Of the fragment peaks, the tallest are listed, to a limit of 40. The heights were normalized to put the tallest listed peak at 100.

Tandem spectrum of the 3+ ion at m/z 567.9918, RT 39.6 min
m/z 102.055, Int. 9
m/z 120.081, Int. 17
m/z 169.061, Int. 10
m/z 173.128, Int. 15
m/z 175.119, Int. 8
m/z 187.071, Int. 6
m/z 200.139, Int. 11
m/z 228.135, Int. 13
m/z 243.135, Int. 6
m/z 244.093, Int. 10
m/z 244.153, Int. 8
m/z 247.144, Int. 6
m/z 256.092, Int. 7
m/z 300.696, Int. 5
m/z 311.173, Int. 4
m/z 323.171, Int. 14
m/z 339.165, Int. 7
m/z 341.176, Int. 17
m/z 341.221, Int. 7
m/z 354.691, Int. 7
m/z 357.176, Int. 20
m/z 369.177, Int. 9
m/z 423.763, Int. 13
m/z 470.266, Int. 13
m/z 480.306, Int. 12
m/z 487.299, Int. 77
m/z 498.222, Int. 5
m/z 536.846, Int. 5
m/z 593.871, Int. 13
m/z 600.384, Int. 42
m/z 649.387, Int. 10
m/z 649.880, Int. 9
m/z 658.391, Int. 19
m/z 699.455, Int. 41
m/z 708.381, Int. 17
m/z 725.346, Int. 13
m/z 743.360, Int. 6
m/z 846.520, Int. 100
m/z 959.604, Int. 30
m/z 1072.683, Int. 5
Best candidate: EGSLENLIFVLPSKR
Confidence: 99%
Elemental formula: C77H128N20O23
Calculated mass: 1700.9461 Da
Precursor error: +4.4 ppm
Backbone bonds with an ion: 10 of 14
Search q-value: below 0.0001
Protein: PD-(D/E)XK endonuclease-like domain-containing protein (Celly_1242, F0RGP1)
Observed mass: 1700.954 Da
Stretches of unproven order: E1-G2, S3-L4, P12-K14
Peaks accounted for:
175.119	y1
487.299	y4
244.153	y4++
600.384	y5
300.696	y5++
699.455	y6
846.520	y7
423.763	y7++
959.604	y8
480.306	y8++
1072.683	y9
536.846	y9++
593.871	y10++
658.391	y11++
187.071	b2
743.360	b7
470.266	y4-NH3
341.221	y6-H2O++
649.387	y11-H2O++
649.880	y11-NH3++
169.061	b2-H2O
256.092	b3-H2O
369.177	b4-H2O
498.222	b5-H2O
725.346	b7-H2O
102.055	a1
200.139	internal NL-CO
228.135	internal NL
243.135	internal LE
244.093	internal EN
247.144	internal FV
339.165	internal LEN-H2O
357.176	internal LEN
120.081	imm(F)

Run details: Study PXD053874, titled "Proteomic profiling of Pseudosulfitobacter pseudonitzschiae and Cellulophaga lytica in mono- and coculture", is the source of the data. Species in the dataset: Cellulophaga lytica and Pseudosulfitobacter pseudonitzschiae. Conditions of this sample: material: cells from agar colonies; medium: RMAR agar (1.2% agar). Cleaved with trypsin. Measured on Orbitrap Exploris 480 (HCD).